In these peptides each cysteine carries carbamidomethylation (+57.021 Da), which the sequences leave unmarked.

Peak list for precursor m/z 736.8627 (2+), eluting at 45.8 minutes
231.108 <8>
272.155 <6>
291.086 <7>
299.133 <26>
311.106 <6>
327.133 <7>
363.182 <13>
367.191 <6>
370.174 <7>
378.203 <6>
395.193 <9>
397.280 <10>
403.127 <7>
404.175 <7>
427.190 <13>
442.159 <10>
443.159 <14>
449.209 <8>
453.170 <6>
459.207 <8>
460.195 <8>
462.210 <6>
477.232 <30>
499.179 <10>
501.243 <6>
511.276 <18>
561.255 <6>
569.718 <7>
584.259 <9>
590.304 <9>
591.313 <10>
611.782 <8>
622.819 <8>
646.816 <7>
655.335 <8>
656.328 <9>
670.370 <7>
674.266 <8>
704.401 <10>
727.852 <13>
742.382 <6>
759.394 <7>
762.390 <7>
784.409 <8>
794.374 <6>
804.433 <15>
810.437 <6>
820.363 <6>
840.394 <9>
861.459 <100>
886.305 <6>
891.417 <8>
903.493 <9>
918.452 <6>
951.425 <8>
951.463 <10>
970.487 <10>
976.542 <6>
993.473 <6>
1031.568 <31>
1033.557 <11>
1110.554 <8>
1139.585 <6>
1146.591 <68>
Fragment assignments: 299.133: a2 | 327.133: b2 | 363.182: y3 | 442.159: b3 | 460.195: y4-NH3 | 477.232: y4 | 499.179: b4 | 590.304: y5 | 646.816: y12-NH3(2+) | 655.335: y12(2+) | 727.852: p-H2O(2+) | 804.433: y7 | 861.459: y8 | 1031.568: y10 | 1110.554: b10 | 1146.591: y11
Candidate sequences: {"YYDGLGTILNSEK": "99%"}
Molecular formula: C66H101N15O23; Calculated mass: 1471.7195 Da; Precursor mass error: -5.9 ppm; Share of listed intensity explained: 49%; Cleavages seen: 9 of 12; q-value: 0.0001; Peptide ends: one end was not made by the enzyme; Residues whose order the peaks leave open: T7-I8, S11-K13

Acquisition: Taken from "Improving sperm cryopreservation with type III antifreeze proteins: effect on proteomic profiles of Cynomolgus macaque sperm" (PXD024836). Sample conditions: organism: Macaca fascicularis; material: sperm. Proteins were cut into peptides with trypsin. Which instrument? timsTOF Pro.